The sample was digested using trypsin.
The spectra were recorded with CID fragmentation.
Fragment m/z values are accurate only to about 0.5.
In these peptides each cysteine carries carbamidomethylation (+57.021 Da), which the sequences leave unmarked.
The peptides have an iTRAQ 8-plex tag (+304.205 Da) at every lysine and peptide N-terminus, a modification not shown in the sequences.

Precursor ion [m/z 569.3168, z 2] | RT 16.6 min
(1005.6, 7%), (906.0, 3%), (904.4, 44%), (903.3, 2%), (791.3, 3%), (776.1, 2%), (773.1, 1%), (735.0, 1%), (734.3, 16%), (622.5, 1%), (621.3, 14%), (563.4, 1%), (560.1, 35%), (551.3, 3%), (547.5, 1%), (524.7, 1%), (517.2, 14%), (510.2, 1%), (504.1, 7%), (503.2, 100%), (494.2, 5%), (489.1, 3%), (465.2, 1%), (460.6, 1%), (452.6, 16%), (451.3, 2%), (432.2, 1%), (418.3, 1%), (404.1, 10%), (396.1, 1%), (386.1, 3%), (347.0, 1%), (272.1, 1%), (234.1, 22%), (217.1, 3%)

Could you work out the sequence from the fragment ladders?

The precursor's neutral mass is 1136.619 Da, given m/z 569.3168 and charge 2+.

For the y series, read from the C-terminus and start from water plus a proton (19.018):
y2 234.1: +215.1 = a gap consistent with N + T, or Q + S
y4 404.1: +170.0 = a gap consistent with A + V, or G + L/I
y5 517.2: +113.1 = L/I
What is left from the last y ion to MH+: 620.4 = a gap consistent with C(+57.02) + R, after taking off the terminal +304.21

Stepping through the b ions from the N-terminus, beginning from a proton (1.007):
b1 465.2: +464.2 = C(+57.02) with the terminal +304.21
b? 621.3: +156.1 = a gap consistent with R, or G + V
b? 734.3: +113.0 = L/I
b? 791.3: +57.0 = G
b? 904.4: +113.1 = L/I
b? 1005.6: +101.2 = T
Mass difference, last b ion to MH+ minus H2O: 114.0 = N

Sequence with mass gaps: C{156.1}LGLTN. Read L as L or I.

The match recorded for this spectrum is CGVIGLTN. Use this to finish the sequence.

156.1 Da is GV, whose residues add up to 156.090.
Whole peptide: calculated 1136.617 Da, measured 1136.619.

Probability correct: 0.99
Annotation: 904.4 b6; 560.1 parent-H2O++; 234.1 y2; 734.3 b4; 517.2 y5; 621.3 b3; 404.1 y4; 1005.6 b7; 494.2 a2; 791.3 b5; 217.1 y2-NH3; 386.1 y4-H2O; 465.2 b1